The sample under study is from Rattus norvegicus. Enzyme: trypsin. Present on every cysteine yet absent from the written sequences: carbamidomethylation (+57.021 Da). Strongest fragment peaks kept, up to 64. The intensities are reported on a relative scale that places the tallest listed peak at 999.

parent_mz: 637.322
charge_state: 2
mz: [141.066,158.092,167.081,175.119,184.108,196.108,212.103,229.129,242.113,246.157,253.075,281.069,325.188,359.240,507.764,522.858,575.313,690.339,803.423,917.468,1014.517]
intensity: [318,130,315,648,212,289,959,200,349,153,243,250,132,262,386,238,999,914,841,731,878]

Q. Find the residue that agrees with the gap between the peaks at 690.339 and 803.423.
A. Observed 113.084, residue mass 113.084, matched to leucine or isoleucine (L/I).

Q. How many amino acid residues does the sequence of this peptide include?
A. Residues: 12.

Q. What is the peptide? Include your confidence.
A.
#1 GTTPNLDSEIAR (99%)

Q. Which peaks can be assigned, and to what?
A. 141.066 (b2-18), 158.092 (y1-17), 175.119 (y1), 184.108 (internal-PN-28), 212.103 (internal-PN), 229.129 (y2-17), 242.113 (b3-18), 246.157 (y2), 325.188 (internal-PNL), 359.240 (y3), 507.764 (y9^2), 575.313 (y5), 690.339 (y6), 803.423 (y7), 917.468 (y8), 1014.517 (y9)